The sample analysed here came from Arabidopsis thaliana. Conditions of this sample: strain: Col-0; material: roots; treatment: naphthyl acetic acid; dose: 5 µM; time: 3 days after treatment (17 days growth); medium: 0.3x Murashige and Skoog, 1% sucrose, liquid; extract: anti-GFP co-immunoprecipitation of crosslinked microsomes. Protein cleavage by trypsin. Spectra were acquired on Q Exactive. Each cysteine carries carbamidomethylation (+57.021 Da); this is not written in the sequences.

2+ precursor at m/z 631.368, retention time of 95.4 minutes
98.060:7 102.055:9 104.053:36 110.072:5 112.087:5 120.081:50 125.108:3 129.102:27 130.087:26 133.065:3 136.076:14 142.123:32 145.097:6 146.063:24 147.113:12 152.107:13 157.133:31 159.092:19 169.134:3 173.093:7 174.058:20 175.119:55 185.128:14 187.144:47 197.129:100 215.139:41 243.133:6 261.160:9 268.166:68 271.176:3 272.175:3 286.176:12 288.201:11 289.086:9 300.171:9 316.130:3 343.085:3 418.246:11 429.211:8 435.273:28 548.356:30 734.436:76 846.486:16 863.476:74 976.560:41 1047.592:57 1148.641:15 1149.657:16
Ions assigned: 102.055 [immonium E]; 112.087 [immonium R-NH3]; 120.081 [immonium F]; 145.097 [int. TA-CO]; 157.133 [int. AL-CO]; 159.092 [immonium W]; 173.093 [int. TA]; 175.119 [y1]; 185.128 [int. AL]; 187.144 [a2]; 197.129 [b2-H2O]; 215.139 [b2]; 243.133 [int. LE]; 261.160 [int. LF]; 268.166 [b3-H2O]; 271.176 [y2-NH3]; 272.175 [int. WL-CO]; 286.176 [b3]; 288.201 [y2]; 300.171 [int. WL]; 316.130 [int. EW]; 418.246 [y3-NH3]; 429.211 [int. LEW]; 435.273 [y3]; 548.356 [y4]; 734.436 [y5]; 863.476 [y6]; 976.560 [y7]; 1047.592 [y8]; 1148.641 [y9]
Rank 1: LTALEWLFLR, high
PTMs: none
Formula: C62H96N14O14
Bonds covered: 9 of 9
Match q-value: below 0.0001
Neutral mass: 1260.721 Da
Order taken from the database: none